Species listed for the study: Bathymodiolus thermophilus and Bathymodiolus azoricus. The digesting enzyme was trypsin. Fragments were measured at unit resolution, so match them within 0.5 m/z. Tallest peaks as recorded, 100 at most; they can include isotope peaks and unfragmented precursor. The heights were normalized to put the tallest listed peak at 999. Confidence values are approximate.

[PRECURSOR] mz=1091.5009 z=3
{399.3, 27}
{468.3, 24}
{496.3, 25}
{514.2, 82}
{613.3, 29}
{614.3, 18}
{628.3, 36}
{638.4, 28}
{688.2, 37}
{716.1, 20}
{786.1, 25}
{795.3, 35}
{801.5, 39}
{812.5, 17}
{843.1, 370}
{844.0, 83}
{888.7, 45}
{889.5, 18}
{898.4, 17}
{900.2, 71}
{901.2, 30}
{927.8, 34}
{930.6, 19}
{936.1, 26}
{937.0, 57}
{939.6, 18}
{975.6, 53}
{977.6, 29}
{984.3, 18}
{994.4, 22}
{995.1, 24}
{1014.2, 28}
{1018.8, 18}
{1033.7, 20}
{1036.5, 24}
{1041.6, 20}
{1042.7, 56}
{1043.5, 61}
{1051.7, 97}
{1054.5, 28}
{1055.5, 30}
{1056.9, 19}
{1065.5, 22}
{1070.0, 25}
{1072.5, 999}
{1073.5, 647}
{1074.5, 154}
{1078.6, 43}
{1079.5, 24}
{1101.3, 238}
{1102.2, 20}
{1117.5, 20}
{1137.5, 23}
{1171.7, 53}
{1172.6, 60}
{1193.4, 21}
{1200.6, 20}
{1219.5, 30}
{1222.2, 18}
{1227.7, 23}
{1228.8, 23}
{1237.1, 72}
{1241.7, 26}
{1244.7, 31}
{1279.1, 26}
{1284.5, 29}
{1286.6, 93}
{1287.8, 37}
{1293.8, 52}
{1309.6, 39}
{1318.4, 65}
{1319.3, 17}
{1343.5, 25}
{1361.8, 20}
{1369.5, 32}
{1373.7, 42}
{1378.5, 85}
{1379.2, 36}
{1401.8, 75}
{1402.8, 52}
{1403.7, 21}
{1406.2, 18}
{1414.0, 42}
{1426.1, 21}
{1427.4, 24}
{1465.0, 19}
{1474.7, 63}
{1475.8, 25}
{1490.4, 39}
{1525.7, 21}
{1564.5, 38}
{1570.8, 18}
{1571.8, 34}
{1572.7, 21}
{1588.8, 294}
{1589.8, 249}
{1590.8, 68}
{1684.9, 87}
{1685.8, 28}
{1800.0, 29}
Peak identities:
y5	638.4
y6 +Y	801.5
y8 +SS	975.6
y9 +P	1072.5
y10 +V	1171.7
y11 +D	1286.6
y12 +D	1401.8
y15 +PGE	1684.9
y15++	843.1
y25++	1378.5
b9	930.6
b12 +ADK	1244.7
b13 +E	1373.7
b14 +T	1474.7
b15 +N	1588.8
b20++	1051.7
b21++ +V	1101.3
b23++ +PS	1193.4
b25++ +SY	1318.4
b26++ +S	1361.8
b28++ +EQ	1490.4
y9-H2O	1054.5
y9 isotope	1073.5
y12 isotope	1402.8
b14 isotope	1475.8
b15 isotope	1589.8
Call: ADFLAGLNQADKETNPGEDDVPSSYSEQFK
Confidence in the match: very high, 99%
Other contenders: none in contention
Calculated mass: 3271.4793 Da